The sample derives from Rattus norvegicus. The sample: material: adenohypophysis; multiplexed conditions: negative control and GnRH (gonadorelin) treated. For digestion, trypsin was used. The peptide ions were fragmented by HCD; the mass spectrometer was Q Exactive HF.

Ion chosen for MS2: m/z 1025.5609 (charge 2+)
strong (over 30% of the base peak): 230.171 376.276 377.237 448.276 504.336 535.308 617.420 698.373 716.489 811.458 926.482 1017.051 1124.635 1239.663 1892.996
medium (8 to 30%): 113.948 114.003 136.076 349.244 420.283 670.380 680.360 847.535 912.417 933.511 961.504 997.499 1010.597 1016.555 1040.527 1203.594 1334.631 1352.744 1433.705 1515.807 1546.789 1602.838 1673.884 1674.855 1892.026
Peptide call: [TMT6plex]-FASYIDNYMVLQK[TMT6plex] (high)
Modifications: a TMT 6/10/11-plex tag on the N-terminus and a TMT 6/10/11-plex tag on K13
Monoisotopic mass: 2049.1011 Da
Matched intensity: 88%
Protein: Sialate O-acetylesterase (Siae, P82450)
Species: Rattus norvegicus
Assigned peaks: 376.276 y1 +K[TMT6plex], 504.336 y2 +Q, 617.420 y3 +L, 716.489 y4 +V, 847.535 y5 +M, 1010.597 y6 +Y, 1124.635 y7 +N, 1239.663 y8 +D, 1352.744 y9 +I, 1515.807 y10 +Y, 1602.838 y11 +S, 1673.884 y12 +A, 377.237 b1 +[TMT6plex]-F, 448.276 b2 +A, 535.308 b3 +S, 698.373 b4 +Y, 811.458 b5 +I, 926.482 b6 +D, 1040.527 b7 +N, 1203.594 b8 +Y, 1334.631 b9 +M, 1433.705 b10 +V, 1546.789 b11 +L, 1674.855 b12 +Q, 680.360 b4-H2O, 349.244 a1, 420.283 a2, 670.380 a4, 1016.555 precursor-H2O++, 1017.051 precursor-NH3++, 136.076 Imm-Y, 230.171 cleaved tag